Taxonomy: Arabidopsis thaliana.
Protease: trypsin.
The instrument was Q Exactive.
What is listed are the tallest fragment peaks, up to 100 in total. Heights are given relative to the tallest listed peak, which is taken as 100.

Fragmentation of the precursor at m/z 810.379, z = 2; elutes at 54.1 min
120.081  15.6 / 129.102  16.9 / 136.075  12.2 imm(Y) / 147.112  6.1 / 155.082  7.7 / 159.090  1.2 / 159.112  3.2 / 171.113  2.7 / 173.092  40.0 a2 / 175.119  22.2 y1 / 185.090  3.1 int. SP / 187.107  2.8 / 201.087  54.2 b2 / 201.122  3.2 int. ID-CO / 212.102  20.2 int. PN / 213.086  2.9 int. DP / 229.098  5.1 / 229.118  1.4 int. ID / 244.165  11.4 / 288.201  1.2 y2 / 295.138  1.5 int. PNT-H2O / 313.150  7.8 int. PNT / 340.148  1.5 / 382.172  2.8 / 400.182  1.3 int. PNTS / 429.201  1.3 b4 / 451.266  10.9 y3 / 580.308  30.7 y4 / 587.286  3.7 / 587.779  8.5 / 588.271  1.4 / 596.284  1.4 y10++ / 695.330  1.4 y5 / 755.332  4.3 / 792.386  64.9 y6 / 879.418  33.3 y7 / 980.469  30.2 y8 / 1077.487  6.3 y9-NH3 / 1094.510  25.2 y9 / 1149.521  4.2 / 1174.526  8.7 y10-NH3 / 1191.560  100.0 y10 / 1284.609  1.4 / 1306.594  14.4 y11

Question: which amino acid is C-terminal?
Arginine, R.

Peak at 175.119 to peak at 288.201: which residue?
The match is leucine or isoleucine (L/I): gap 113.082, residue mass 113.084.

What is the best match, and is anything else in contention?
AEIDPNTSPDEYLR, probability 0.99

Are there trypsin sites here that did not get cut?
No missed cleavages.

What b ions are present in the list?
b2 and b4.

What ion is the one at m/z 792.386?
Assignment for m/z 792.386: y6, i.e. the last 6 residues (PDEYLR), charge 1+.

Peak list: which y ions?
y1, y2, y3, y4, y5, y6, y7, y8, y9, y10 and y11.